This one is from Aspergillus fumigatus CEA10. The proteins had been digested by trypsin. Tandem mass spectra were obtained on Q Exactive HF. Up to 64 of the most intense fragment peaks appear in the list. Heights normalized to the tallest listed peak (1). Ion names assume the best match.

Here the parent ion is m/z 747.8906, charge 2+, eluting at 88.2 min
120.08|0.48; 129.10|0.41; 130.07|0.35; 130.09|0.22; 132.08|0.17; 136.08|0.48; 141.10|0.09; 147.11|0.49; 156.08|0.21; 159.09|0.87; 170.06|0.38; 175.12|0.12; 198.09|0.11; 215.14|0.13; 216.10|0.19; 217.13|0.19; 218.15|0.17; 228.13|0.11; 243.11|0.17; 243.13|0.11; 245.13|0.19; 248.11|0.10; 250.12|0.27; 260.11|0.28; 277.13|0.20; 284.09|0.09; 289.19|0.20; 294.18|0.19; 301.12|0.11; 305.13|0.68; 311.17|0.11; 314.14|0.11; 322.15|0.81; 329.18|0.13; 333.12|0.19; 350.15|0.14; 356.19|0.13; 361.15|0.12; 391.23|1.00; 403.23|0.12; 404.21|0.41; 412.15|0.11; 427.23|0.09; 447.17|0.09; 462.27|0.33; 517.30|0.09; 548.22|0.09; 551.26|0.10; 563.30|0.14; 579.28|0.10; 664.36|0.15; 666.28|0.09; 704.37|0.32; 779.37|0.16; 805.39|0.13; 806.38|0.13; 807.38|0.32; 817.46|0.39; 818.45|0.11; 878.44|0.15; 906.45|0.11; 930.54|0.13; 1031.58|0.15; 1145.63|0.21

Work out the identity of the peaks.
immonium F 120.08 | y1-H2O 129.10 | y1-NH3 130.09 | immonium Y 136.08 | y1 147.11 | immonium W 159.09 | internal NT-H2O 198.09 | internal TI 215.14 | internal NT 216.10 | internal PF-CO 217.13 | internal IN 228.13 | internal NQ 243.11 | internal PF 245.13 | y2 294.18 | internal NTI-H2O 311.17 | internal NQA 314.14 | a2 322.15 | internal NTI 329.18 | b2 350.15 | internal INQ 356.19 | y3 391.23 | internal INQA 427.23 | b3-NH3 447.17 | y4 462.27 | b4-NH3 548.22 | y6 704.37 | y7 817.46 | y8 930.54 | y9 1031.58 | y10 1145.63

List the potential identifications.
WYNTIINQAPFK [confident, 99%]

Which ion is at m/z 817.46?
At m/z 817.46 the ion is y7, which denotes the last 7 residues (INQAPFK), charge 1+.

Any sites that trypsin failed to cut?
None were missed.

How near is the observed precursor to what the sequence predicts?
m/z calculated: 747.8906. Resulting error: 0.0 ppm.

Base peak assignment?
What appears at m/z 391.23 is y3, namely the last 3 residues (PFK), charge 1+.